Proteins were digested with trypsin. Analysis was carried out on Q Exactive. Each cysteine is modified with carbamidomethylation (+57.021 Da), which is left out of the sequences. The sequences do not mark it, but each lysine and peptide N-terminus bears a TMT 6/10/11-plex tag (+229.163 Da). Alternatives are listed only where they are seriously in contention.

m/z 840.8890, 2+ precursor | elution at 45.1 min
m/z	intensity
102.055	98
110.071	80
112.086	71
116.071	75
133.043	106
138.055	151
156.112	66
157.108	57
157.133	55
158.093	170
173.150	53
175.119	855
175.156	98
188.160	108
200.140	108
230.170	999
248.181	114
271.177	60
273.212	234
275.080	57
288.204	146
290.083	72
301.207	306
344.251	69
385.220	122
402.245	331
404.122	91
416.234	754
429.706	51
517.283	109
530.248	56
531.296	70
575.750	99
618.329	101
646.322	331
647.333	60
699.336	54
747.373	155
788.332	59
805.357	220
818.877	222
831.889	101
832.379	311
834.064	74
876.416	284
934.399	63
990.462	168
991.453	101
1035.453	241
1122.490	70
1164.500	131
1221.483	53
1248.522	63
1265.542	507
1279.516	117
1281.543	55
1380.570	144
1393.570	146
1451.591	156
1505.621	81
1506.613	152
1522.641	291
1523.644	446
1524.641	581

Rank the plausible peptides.
ADTETENCENIR [confident]

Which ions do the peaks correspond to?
{"102.06": "imm(E)", "112.09": "imm(R-NH3)", "133.04": "imm(C(cam))", "157.11": "y1-H2O", "158.09": "y1-NH3", "175.12": "y1", "230.17": "whole tag", "271.18": "y2-NH3", "273.21": "a1", "275.08": "int. NC", "288.20": "y2", "290.08": "int. CE", "301.21": "b1", "385.22": "y3-NH3", "402.25": "y3", "404.12": "int. ENC", "416.23": "b2", "517.28": "b3", "531.30": "y4", "618.33": "a4", "646.32": "b4", "747.37": "b5", "788.33": "y6-NH3", "805.36": "y6", "831.89": "parent-H2O²⁺", "832.38": "parent-NH3²⁺", "876.42": "b6", "934.40": "y7", "990.46": "b7", "1035.45": "y8", "1164.50": "y9", "1248.52": "y10-NH3", "1265.54": "y10", "1279.52": "b9", "1380.57": "y11", "1393.57": "b10"}

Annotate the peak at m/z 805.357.
m/z 805.357 represents y6, namely the last 6 residues (NCENIR), charge 1+.

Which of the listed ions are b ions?
b1, b2, b3, b4, b5, b6, b7, b9 and b10.

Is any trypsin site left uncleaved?
No site was missed.

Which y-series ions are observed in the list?
y1, y2, y3, y4, y6, y7, y8, y9, y10 and y11.